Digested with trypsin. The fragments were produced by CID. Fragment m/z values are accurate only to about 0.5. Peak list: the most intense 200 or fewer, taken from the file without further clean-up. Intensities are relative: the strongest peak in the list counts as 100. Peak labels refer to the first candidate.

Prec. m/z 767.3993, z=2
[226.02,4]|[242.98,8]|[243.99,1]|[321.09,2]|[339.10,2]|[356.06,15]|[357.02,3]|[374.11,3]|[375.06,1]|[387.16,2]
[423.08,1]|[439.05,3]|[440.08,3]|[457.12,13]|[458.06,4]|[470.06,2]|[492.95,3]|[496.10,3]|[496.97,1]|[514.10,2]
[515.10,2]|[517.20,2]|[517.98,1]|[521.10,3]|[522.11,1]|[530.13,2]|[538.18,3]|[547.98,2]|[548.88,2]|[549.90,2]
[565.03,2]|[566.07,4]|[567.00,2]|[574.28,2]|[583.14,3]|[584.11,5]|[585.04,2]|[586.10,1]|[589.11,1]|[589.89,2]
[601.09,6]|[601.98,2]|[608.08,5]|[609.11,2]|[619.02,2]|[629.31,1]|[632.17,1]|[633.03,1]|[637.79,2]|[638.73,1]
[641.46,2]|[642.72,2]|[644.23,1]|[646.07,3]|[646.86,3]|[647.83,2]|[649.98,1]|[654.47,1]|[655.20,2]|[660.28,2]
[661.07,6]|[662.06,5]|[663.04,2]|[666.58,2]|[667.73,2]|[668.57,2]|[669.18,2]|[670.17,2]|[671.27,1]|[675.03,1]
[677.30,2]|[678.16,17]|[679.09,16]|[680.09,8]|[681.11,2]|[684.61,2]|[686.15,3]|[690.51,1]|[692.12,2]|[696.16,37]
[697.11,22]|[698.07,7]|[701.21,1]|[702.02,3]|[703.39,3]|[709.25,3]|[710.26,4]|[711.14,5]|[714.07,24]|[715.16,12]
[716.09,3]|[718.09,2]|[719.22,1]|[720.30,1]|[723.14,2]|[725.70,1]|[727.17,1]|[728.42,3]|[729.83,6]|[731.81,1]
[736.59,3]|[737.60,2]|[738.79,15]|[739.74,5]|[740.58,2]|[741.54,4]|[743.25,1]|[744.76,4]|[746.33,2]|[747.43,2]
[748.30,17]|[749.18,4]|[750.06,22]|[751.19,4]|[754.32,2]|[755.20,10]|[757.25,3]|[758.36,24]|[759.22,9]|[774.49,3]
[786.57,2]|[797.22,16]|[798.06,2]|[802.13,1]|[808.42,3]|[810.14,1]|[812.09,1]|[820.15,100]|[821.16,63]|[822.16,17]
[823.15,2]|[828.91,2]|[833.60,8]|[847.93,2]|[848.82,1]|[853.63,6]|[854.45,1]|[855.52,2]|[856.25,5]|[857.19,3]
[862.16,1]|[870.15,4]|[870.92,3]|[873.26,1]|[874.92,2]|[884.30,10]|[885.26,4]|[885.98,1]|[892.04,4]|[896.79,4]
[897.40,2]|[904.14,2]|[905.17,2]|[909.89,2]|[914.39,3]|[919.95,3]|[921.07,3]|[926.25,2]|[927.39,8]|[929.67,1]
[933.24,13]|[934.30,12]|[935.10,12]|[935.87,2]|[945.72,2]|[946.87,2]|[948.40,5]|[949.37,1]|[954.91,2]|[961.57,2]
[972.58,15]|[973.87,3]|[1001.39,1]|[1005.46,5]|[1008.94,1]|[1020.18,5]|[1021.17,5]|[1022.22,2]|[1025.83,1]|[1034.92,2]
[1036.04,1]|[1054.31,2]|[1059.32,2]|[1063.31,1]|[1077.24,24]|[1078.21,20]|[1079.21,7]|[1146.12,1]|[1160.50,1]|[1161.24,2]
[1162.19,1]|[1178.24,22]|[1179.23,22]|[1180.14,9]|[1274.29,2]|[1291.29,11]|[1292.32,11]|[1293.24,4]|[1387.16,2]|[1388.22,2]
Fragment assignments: y4 374.11, y5 +F 521.10, y6 +S 608.08, y8 +PD 820.15, y9 +I 933.24, y11 +GS 1077.24, y12 +T 1178.24, y13 +L 1291.29, b4 457.12, b6 +GS 601.09, b7 +I 714.07, b4-H2O 439.05, b5-H2O 496.10, b6-H2O 583.14, b6-NH3 584.11, b7-H2O 696.16, b3 or y4-H2O 356.06, precursor-H2O++ 758.36, b4 isotope 458.06, y5 isotope 522.11, b6-NH3 isotope 585.04, b6 isotope 601.98, y6 isotope 609.11, b7 isotope 715.16, y8 isotope 821.16, y11 isotope 1078.21, y13 isotope 1292.32
Peptide candidates:
1. NQLTGSIPDSFGGLK (firm, 99%)
Modifications: none; Formula: C67H108N18O23; Calculated monoisotopic mass: 1532.7835 Da; Cleavages seen: 8 of 14; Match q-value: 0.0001